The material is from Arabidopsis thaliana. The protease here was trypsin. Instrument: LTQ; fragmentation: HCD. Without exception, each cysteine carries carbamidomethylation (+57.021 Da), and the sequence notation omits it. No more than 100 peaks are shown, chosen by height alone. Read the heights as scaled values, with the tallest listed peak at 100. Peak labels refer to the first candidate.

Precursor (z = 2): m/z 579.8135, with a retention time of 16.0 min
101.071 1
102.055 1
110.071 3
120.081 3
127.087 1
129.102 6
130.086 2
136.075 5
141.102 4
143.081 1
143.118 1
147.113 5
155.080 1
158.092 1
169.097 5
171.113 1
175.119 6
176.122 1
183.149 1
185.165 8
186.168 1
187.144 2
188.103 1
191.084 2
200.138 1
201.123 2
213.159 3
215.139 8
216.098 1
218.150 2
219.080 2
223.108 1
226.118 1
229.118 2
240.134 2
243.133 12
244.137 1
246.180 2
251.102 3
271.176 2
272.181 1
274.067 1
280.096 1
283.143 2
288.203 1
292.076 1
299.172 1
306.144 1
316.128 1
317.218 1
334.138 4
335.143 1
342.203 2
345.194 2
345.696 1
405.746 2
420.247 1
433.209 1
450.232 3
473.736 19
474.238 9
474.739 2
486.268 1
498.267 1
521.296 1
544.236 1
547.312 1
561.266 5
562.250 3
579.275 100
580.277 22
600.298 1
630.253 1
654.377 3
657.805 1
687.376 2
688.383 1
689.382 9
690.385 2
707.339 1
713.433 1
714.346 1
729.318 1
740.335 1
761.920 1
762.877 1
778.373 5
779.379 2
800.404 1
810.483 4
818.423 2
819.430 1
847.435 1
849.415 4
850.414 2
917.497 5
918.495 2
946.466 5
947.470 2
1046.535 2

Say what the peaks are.
- 147.113: y1 +K
- 218.150: y2 +A
- 317.218: y3 +V
- 547.312: y5 +TE
- 707.339: y6 +C
- 778.373: y7 +A
- 849.415: y8 +A
- 946.466: y9 +P
- 473.736: y9(2+)
- 213.159: b2 +LV
- 129.102: y1-H2O
- 130.086: y1-NH3
- 200.138: y2-H2O
- 201.123: y2-NH3
- 185.165: a2
- 240.134: internal PAA
- 630.253: internal PAACTE
- 102.055: Imm-E
- 186.168: a2 isotope
- 474.238: y9(2+) isotope
- 474.739: y9(2+) 2nd isotope
- 779.379: y7 isotope
- 850.414: y8 isotope
- 947.470: y9 isotope

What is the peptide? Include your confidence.
LVPAACTEVAK (99%)

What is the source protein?
Exopolygalacturonase clone GBGA483 (At3g07850, P49063), residues 431 to 441; it is shared, with other genes numbering 7.

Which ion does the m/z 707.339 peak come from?
Identity of m/z 707.339: y6 - the last 6 residues (CTEVAK), charge 1+.